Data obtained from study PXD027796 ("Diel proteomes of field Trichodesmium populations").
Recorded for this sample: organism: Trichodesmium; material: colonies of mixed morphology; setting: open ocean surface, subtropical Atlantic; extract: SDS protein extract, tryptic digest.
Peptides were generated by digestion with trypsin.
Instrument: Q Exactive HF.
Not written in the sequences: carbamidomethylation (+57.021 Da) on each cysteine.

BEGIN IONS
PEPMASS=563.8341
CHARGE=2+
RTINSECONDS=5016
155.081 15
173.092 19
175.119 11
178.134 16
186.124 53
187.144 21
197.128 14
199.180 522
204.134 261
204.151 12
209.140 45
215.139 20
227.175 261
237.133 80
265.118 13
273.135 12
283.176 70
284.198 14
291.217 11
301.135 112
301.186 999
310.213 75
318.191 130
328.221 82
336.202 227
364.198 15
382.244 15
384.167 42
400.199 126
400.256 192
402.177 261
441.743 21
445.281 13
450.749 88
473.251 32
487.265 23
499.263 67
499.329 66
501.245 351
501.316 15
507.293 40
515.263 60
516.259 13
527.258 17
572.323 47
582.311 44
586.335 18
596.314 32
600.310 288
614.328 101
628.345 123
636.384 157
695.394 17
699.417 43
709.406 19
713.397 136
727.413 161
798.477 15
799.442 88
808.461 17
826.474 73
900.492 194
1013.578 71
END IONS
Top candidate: ILTYHVVPGK
Confidence: high, 99%
Not ruled out: n/a
Modified residues: none
Elemental formula: C54H87N13O13
Calculated monoisotopic mass: 1125.6546 Da
Explained intensity: 81%
Bonds covered: 8 of 9
Stretches of unproven order: G9-K10
Ions assigned: 204.134 y2, 301.186 y3, 400.256 y4, 499.329 y5, 636.384 y6, 799.442 y7, 900.492 y8, 450.749 y8++, 1013.578 y9, 507.293 y9++, 227.175 b2, 328.221 b3, 628.345 b5, 727.413 b6, 826.474 b7, 186.124 y2-H2O, 283.176 y3-H2O, 382.244 y4-H2O, 441.743 y8-H2O++, 310.213 b3-H2O, 709.406 b6-H2O, 808.461 b7-H2O, 199.180 a2, 699.417 a6, 155.081 int. PG, 187.144 int. LT-CO, 197.128 int. VP, 209.140 int. HV-CO, 215.139 int. LT, 237.133 int. HV, 265.118 int. TY, 336.202 int. HVV, 384.167 int. TYH-H2O, 400.199 int. YHV, 402.177 int. TYH, 499.263 int. YHVV, 501.245 int. TYHV, 515.263 int. LTYH